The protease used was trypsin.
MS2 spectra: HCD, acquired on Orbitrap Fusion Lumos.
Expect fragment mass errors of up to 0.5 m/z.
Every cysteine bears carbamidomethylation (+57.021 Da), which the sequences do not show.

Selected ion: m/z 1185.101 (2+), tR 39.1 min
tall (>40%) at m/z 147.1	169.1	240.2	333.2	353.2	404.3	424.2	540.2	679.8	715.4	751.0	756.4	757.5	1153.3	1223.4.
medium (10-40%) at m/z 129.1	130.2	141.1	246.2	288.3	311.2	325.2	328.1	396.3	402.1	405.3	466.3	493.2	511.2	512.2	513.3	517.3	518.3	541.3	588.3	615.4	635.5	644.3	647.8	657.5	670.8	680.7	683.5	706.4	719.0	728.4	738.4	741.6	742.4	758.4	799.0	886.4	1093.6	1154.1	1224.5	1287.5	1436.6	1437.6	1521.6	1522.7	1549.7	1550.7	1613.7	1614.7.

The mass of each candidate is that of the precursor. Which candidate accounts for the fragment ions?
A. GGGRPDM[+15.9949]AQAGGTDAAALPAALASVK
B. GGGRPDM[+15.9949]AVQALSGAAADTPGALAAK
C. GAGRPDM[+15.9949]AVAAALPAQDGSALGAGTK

Answer: A
b and y ions that find a matching peak: 19 for A, 8 for B and 5 for C.

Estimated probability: 99%
Annotated peaks: 129.1: y1-H2O, 147.1: y1, 246.2: y2, 311.2: b4-NH3, 328.1: b4, 333.2: y3, 404.3: y4, 405.3: y4 13C, 512.2: a6, 517.3: y5, 540.2: b6, 541.3: b6 13C, 588.3: y6, 644.3: b14++, 679.8: b15++, 715.4: b16++, 738.4: y8-H2O, 742.4: y17++, 751.0: b17++, 756.4: y8, 757.5: y8 13C, 886.4: b9, 1287.5: b14, 1613.7: b18, 1614.7: b18 13C